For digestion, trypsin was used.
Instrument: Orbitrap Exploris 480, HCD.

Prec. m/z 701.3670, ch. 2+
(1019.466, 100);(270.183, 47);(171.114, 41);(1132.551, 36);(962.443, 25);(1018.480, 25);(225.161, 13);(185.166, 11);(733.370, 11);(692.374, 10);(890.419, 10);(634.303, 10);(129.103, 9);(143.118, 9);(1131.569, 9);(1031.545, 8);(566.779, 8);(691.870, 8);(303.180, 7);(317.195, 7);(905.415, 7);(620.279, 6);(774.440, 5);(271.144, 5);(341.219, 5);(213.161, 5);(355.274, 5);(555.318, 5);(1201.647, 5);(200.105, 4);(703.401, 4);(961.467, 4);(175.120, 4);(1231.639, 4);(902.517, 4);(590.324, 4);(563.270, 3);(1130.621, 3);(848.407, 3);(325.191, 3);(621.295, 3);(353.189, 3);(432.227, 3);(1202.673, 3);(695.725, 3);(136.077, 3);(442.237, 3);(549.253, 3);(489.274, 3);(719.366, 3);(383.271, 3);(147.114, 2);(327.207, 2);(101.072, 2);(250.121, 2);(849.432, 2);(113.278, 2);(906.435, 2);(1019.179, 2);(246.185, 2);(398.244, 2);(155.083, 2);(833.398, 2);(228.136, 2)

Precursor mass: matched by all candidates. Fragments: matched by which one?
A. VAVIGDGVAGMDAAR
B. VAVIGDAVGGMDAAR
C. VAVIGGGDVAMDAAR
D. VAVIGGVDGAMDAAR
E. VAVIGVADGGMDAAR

C, namely VAVIGGGDVAMDAAR. Matched fragment ions of the b and y series: 13 for A, 13 for B, 15 for C, 13 for D and 12 for E.

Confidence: 0.99
What each peak is:
mz,ion
1019.466,y11
270.183,b3
171.114,b2
1132.551,y12
962.443,y10
185.166,int. VI-CO
733.370,y7
634.303,y6
143.118,a2
566.779,y12^2+
317.195,y3
905.415,y9
341.219,int. AVIG
213.161,int. VI
355.274,a4
175.120,y1
563.270,y5
848.407,y8
432.227,y4
383.271,b4
327.207,int. VIGG
228.136,int. IGG